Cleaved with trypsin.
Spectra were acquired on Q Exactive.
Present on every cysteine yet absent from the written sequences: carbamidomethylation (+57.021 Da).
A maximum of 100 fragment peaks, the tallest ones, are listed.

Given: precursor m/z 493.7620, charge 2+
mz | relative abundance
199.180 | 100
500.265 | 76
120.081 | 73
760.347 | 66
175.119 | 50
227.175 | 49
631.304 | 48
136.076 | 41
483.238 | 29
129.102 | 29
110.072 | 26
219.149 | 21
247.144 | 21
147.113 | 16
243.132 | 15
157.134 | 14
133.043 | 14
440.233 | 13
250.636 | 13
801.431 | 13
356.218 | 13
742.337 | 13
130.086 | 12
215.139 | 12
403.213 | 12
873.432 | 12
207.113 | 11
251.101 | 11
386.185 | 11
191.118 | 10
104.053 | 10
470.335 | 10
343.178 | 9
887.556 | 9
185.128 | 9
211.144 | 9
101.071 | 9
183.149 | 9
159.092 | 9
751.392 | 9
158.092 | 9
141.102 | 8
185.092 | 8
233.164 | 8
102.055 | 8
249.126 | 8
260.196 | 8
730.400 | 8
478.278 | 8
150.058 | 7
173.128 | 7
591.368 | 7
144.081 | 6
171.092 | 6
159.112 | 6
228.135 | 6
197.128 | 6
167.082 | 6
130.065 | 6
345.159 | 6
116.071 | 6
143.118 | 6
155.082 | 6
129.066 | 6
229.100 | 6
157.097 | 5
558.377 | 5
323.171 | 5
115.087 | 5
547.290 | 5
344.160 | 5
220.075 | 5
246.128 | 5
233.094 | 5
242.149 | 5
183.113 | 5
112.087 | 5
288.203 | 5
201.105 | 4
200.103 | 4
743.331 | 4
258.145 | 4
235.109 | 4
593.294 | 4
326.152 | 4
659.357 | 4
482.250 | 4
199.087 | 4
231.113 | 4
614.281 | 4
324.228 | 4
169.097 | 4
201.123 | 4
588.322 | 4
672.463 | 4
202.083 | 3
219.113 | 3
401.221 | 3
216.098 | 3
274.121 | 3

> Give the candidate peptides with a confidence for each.
LLEMPPMR
Match probability: 99%

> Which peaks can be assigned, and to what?
102.055: immonium E
104.053: immonium M
112.087: immonium R-NH3
158.092: y(1)-NH3
175.119: y(1)
199.180: a(2)
201.105: MP-CO internal
215.139: LE-CO internal
227.175: b(2)
229.100: MP internal
243.132: LE internal
250.636: y(4)++
326.152: MPP internal
356.218: b(3)
386.185: y(3)-NH3
403.213: y(3)
483.238: y(4)-NH3
500.265: y(4)
614.281: y(5)-NH3
631.304: y(5)
742.337: y(6)-H2O
760.347: y(6)
873.432: y(7)

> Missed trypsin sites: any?
Zero.

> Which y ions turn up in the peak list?
y1, y3, y4, y5, y6 and y7.

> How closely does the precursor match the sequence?
The error is +0.6 ppm, given a calculated m/z of 493.7617.

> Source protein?
NADH-ubiquinone oxidoreductase 24 kDa subunit, mitochondrial (nuo-24, P40915), residues 112 to 119.